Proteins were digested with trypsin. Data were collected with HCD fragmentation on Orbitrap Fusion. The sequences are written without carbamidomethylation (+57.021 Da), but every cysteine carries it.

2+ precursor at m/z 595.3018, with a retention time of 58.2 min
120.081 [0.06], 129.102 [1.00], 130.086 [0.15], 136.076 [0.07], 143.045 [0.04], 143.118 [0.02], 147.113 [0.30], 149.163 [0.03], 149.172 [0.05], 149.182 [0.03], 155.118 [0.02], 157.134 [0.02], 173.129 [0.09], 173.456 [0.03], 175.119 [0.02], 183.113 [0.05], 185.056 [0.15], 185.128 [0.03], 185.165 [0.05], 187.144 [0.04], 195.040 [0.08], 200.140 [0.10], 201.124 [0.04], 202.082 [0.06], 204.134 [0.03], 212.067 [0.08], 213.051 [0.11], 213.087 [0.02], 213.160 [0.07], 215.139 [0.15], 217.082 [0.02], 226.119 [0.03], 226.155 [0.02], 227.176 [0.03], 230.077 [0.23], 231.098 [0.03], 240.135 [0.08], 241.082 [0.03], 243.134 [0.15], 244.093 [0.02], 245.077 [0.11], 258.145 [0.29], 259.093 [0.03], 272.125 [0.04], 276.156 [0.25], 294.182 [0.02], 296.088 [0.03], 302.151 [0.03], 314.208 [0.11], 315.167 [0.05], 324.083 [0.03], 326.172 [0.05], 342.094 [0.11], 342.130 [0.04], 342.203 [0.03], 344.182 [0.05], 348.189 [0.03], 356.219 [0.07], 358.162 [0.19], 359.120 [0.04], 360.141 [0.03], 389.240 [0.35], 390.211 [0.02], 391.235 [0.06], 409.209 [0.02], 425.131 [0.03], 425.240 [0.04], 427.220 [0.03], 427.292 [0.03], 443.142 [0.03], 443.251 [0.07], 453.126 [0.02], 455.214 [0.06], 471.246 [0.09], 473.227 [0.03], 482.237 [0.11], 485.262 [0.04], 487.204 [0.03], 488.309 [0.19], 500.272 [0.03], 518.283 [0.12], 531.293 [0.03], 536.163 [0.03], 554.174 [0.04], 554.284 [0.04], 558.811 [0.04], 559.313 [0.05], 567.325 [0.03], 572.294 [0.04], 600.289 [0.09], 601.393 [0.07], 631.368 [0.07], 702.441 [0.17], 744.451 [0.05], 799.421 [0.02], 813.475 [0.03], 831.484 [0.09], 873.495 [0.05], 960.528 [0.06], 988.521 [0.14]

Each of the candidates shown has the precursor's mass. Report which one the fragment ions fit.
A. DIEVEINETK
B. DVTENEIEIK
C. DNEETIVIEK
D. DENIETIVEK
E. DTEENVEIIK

C fits best. Tally of matched b and y ions: 2 for A, 3 for B, 10 for C, 6 for D and 3 for E.

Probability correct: 99%
Assigned peaks: y1-H2O 129.102; y3 389.240; y1 147.113; y2-H2O 258.145; y2 276.156; b2 230.077; y4 488.309; y6 702.441; y1-NH3 130.086; b3-NH3 342.094; b2-NH3 213.051; TIV internal 314.208; y7 831.484; b2-H2O 212.067; y5 601.393; ETIV internal 443.251; a2 202.082; y8 960.528; ETI-H2O internal 326.172; ETI internal 344.182; b3 359.120; EET-H2O internal 342.130; EET internal 360.141; EETI internal 473.227; TIVI internal 427.292; y7-H2O 813.475; VIE internal 342.203
Looks chimeric with: AKDELIEIEK (2+), giving b2 200.140; b3 315.167; y4 518.283; y5 631.368; y6 744.451; b7 799.421; y7 873.495; y8 988.521